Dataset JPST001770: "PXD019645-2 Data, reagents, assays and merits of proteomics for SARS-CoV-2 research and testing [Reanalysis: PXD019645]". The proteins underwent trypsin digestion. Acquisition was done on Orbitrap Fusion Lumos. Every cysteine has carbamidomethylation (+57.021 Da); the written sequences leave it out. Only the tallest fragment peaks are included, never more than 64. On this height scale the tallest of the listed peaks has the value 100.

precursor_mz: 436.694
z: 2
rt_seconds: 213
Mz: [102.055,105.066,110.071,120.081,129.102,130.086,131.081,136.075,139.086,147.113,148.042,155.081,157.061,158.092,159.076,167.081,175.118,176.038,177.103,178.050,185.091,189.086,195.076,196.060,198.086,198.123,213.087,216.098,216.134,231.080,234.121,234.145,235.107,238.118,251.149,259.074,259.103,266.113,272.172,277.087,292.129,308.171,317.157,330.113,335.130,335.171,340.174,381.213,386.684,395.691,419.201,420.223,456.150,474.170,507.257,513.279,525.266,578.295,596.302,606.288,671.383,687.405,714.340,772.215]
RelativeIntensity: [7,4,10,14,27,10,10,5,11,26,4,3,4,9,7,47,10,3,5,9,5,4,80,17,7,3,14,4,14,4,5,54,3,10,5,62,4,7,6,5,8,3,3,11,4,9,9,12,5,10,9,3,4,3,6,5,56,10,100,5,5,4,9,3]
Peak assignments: 147.113 y1 +K; 234.145 y2 +S; 381.213 y3 +F; 525.266 y5 +SG; 596.302 y6 +A; 277.087 b2 +EM[Oxidation]; 129.102 y1-H2O; 130.086 y1-NH3; 216.134 y2-H2O; 420.223 y4-H2O; 507.257 y5-H2O; 578.295 y6-H2O; 213.087 b2-CH4SO; 259.074 b2-H2O; 330.113 b3-H2O; 474.170 b5-H2O; 102.055 a1; 131.081 int(AS-CO); 159.076 int(AS); 198.086 int(ASG-H2O); 216.098 int(ASG); 235.107 int(FS); 292.129 int(SGF); 120.081 imm(F)
Sequences that fit:
1. EM[Oxidation]ASGFSK [0.99]
Elemental formula: C36H57N9O14S | Monoisotopic mass: 871.3746 Da | Intensity explained: 57% | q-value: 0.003 | Precursor neutral mass: 871.373 Da | Order not fixed by the main ion series: E1-M2, S4-G5